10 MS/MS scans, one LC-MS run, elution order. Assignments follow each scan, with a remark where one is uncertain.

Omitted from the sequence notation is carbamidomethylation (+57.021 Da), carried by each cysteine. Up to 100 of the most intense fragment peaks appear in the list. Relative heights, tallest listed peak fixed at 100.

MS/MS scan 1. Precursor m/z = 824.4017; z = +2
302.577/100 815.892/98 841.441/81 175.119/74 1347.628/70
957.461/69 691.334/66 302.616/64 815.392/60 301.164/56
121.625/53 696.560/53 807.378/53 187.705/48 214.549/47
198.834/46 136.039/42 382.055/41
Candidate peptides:
#1 GSRPAHHVDASGSVDR (60%)
What each peak is: y1 = 175.119 | b3 = 301.164 | y7 = 691.334 | precursor-H2O++ = 815.392 | precursor-NH3++ = 815.892 | b9 = 957.461 | y13 = 1347.628

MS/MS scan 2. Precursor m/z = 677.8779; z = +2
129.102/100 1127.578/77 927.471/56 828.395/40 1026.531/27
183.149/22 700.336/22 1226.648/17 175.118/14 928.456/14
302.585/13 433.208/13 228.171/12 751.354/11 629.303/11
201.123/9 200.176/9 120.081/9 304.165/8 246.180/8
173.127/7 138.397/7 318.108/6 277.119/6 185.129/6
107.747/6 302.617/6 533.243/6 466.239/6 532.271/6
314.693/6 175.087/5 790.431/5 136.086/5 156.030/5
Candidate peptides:
#1 KVTVVQAYYAGR (99%)
Formula: C62H99N17O17
Calculated mass: 1353.7405 Da
Explained intensity: 53%
Bonds covered: 9 of 11
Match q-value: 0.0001
From protein: Fatty acid synthase subunit beta (ASPBRDRAFT_194025, A0A1L9UV02)
Species: Aspergillus brasiliensis
Stretches of unproven order: Y9-G11
What each peak is: int. VT-CO = 173.127 | y1 = 175.118 | a2 = 200.176 | int. VT = 201.123 | b2 = 228.171 | y4 = 466.239 | y5 = 629.303 | y6 = 700.336 | y7 = 828.395 | y8 = 927.471 | y9 = 1026.531 | y10 = 1127.578 | y11 = 1226.648

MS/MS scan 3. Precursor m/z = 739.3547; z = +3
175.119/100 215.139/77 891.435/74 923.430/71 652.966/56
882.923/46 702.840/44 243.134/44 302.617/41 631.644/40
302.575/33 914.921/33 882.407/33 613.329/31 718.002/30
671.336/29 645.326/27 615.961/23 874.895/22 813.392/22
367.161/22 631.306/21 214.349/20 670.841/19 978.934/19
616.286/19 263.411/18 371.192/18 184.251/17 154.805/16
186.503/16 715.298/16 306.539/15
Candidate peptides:
#1 LEQPSAADDSVGM(+15.99)WERPRR (90%)
Formula: C92H146N30O32S
Calculated mass: 2215.0440 Da
Explained intensity: 54%
Bonds covered: 6 of 18
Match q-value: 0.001
From protein: Nephrocystin 3-like N-terminal domain-containing protein (ASPBRDRAFT_162737, A0A1L9U5M6)
Species: Aspergillus brasiliensis
Stretches of unproven order: L1-E2, S5-D8, S10-R18
What each peak is: y1 = 175.119 | a2 = 215.139 | b2 = 243.134 | b3 = 371.192 | y10-CH4SO++ = 613.329 | y16+++ = 615.961 | y10++ = 645.326 | y11-CH4SO++ = 670.841 | y11++ = 702.840 | y15++ = 874.895 | y16-CH4SO++ = 891.435 | y16-NH3++ = 914.921 | y16++ = 923.430 | y17-NH3++ = 978.934

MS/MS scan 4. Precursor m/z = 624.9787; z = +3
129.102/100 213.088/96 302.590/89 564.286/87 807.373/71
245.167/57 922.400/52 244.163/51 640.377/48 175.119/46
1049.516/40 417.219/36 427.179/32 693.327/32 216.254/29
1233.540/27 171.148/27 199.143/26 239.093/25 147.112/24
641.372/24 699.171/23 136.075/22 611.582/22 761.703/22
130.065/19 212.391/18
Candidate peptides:
#1 VGKQNLPDVDNEFNQR (90%)
Formula: C79H125N25O28
Calculated mass: 1871.9126 Da
Explained intensity: 58%
Bonds covered: 7 of 15
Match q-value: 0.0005
From protein: Protein transport protein SEC24 (ASPBRDRAFT_496933, A0A1L9UNV7)
Species: Aspergillus brasiliensis
Stretches of unproven order: V1-L6, P7-V9, N14-Q15
What each peak is: a2 = 129.102 | y1 = 175.119 | int. PD = 213.088 | y3 = 417.219 | int. PDVD = 427.179 | y4 = 564.286 | b6 = 640.377 | y5 = 693.327 | y6 = 807.373 | y7 = 922.400 | b10-NH3 = 1049.516 | y10 = 1233.540

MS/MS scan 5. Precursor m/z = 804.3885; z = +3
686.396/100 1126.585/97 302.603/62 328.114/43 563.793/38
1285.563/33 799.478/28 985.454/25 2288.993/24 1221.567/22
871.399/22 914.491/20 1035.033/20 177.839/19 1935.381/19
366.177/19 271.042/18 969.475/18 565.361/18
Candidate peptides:
#1 DRPGNM(+15.99)LANWNPDDLPASQKR (90%)
Formula: C101H159N33O34S
Calculated mass: 2410.1448 Da
Explained intensity: 66%
Bonds covered: 6 of 20
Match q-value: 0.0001
From protein: Transcriptional repressor Tup1 N-terminal domain-containing protein (ASPBRDRAFT_77492, A0A1L9UC97)
Species: Aspergillus brasiliensis
Stretches of unproven order: D1-A8, W10-N11, P12-D13, P16-R21
What each peak is: int. PDD = 328.114 | y10++ = 563.793 | y6 = 686.396 | y7 = 799.478 | b8 = 871.399 | y8 = 914.491 | b9 = 985.454 | y10 = 1126.585 | b11-CH4SO = 1221.567 | b11 = 1285.563

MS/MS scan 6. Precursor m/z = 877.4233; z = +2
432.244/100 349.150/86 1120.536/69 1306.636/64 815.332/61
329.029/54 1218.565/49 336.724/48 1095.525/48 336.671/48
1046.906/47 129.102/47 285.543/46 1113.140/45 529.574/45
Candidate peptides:
#1 YANVWSAGDASSLPTSK (90%)
Formula: C77H116N20O27
Calculated mass: 1752.8319 Da
Explained intensity: 43%
Bonds covered: 4 of 16
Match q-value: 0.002
From protein: FAD/NAD(P)-binding domain-containing protein (ASPBRDRAFT_303512, A0A1L9UA02)
Species: Aspergillus brasiliensis
Stretches of unproven order: Y1-N3, S6-L13, P14-K17
What each peak is: y1-H2O = 129.102 | b3 = 349.150 | y4 = 432.244 | y12 = 1120.536 | y13 = 1306.636

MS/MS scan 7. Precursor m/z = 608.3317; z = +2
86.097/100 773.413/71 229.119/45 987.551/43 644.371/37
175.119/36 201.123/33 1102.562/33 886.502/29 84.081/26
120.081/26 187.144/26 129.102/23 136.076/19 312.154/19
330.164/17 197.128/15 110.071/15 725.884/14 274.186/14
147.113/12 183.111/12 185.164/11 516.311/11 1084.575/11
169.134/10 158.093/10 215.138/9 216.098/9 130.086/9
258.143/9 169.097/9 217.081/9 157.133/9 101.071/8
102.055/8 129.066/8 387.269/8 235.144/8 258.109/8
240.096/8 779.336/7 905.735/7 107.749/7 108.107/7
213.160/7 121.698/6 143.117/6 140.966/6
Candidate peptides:
#1 IDTLEQELVR (99%)
Formula: C52H90N14O19
Calculated mass: 1214.6507 Da
Explained intensity: 70%
Bonds covered: 9 of 9
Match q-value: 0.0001
From protein: Sphingolipid long chain base-responsive protein LSP1 (ASPBRDRAFT_25232, A0A1L9V0Y8)
Species: Aspergillus brasiliensis
Stretches of unproven order: none
What each peak is: immonium L/I = 86.097 | immonium Q = 101.071 | immonium E = 102.055 | y1-NH3 = 158.093 | y1 = 175.119 | int. LV-CO = 185.164 | int. TL-CO = 187.144 | int. TL-H2O = 197.128 | a2 = 201.123 | int. LV = 213.160 | int. TL = 215.138 | int. DT = 217.081 | b2 = 229.119 | int. EQ-H2O = 240.096 | int. EQ = 258.109 | y2 = 274.186 | b3-H2O = 312.154 | b3 = 330.164 | y3 = 387.269 | y4 = 516.311 | y5 = 644.371 | y6 = 773.413 | y7 = 886.502 | y8 = 987.551 | y9-H2O = 1084.575 | y9 = 1102.562

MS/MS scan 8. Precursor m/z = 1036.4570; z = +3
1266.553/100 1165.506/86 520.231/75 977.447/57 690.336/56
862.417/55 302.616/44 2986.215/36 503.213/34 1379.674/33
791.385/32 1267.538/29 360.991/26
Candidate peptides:
#1 FEDGPNSTGVYM(+15.99)QASQLTGMDATGINDGSK (90%)
Formula: C128H199N35O51S2
Calculated mass: 3106.3496 Da
Explained intensity: 70%
Bonds covered: 7 of 29
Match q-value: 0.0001
From protein: Cholesterol oxidase (ASPBRDRAFT_204420, A0A1L9URA2)
Species: Aspergillus brasiliensis
Stretches of unproven order: F1-L17, G19-M20, G24-I25, N26-K30
What each peak is: y5 = 520.231 | y7 = 690.336 | y8 = 791.385 | y9 = 862.417 | y10 = 977.447 | y12 = 1165.506 | y13 = 1266.553

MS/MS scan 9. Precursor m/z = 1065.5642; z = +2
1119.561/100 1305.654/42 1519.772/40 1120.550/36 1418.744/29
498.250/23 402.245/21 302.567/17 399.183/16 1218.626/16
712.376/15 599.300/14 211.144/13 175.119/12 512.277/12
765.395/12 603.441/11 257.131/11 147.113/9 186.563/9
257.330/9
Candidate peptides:
#1 LPVSDVTISVPAWFTDVQR (99%)
Formula: C98H152N24O29
Calculated mass: 2129.1157 Da
Explained intensity: 70%
Bonds covered: 10 of 18
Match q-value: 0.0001
From protein: Uncharacterized protein (ASPBRDRAFT_671211, A0A1L9UPN0)
Species: Aspergillus brasiliensis
Stretches of unproven order: L1-P2, V3-D5, P11-W13, F14-D16, V17-Q18
What each peak is: y1 = 175.119 | b2 = 211.144 | y3 = 402.245 | b5 = 512.277 | int. PVSDVT = 599.300 | b7 = 712.376 | y6 = 765.395 | y9 = 1119.561 | y10 = 1218.626 | y11 = 1305.654 | y12 = 1418.744 | y13 = 1519.772

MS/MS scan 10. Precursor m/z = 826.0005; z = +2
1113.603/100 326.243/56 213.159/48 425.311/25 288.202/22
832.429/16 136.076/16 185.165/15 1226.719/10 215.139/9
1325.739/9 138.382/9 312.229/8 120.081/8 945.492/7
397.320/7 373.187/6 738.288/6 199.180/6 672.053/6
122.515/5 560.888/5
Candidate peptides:
#1 VIIVIPAIPGFAGDLR (90%)
Formula: C79H131N19O19
Calculated mass: 1649.9869 Da
Explained intensity: 74%
Bonds covered: 6 of 15
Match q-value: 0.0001
From protein: Phospholipase (ASPBRDRAFT_29331, A0A1L9ULB3)
Species: Aspergillus brasiliensis
Stretches of unproven order: V1-I2, P6-I8, P9-D14, L15-R16
What each peak is: immonium F = 120.081 | a2 = 185.165 | b2 = 213.159 | y2 = 288.202 | b3 = 326.243 | int. PGFA = 373.187 | b4 = 425.311 | y8 = 832.429 | y11 = 1113.603

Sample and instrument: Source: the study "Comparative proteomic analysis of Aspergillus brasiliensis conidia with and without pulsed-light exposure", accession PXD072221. Biological source: Aspergillus brasiliensis CBS 101740. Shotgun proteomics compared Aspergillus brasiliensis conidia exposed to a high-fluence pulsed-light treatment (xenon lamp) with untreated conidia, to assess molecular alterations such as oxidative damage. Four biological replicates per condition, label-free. Protease used: trypsin. Tandem mass spectra were obtained on Q Exactive HF.